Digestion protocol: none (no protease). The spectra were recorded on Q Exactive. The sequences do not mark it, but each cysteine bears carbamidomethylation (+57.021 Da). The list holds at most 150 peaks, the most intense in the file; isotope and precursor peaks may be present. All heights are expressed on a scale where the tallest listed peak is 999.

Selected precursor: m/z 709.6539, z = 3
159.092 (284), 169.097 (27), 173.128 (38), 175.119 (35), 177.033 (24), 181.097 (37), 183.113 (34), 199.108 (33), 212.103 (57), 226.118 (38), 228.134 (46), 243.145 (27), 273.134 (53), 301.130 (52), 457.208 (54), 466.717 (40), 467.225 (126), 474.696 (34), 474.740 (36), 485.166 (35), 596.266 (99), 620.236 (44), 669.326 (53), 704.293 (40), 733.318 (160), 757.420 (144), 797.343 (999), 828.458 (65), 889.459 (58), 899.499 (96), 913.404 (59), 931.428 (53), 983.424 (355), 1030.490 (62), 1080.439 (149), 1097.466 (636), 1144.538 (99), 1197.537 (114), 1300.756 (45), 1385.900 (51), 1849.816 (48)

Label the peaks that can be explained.
159.092 immonium W
181.097 internal PT-18
199.108 internal PT
228.134 b2
243.145 internal NK
273.134 internal NW-28
301.130 internal NW
457.208 b8-18(2+)
467.225 y3
596.266 y4
669.326 b6-64
733.318 b6
797.343 y6
913.404 b8-18
931.428 b8
983.424 y7
1030.490 b9
1080.439 y8-17
1097.466 y8
1144.538 b10

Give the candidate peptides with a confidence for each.
INKM[Oxidation]DDPTVNWSNERYE, 99%

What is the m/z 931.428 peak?
The peak at m/z 931.428 is b8: the first 8 residues (INKMDDPT), charge 1+.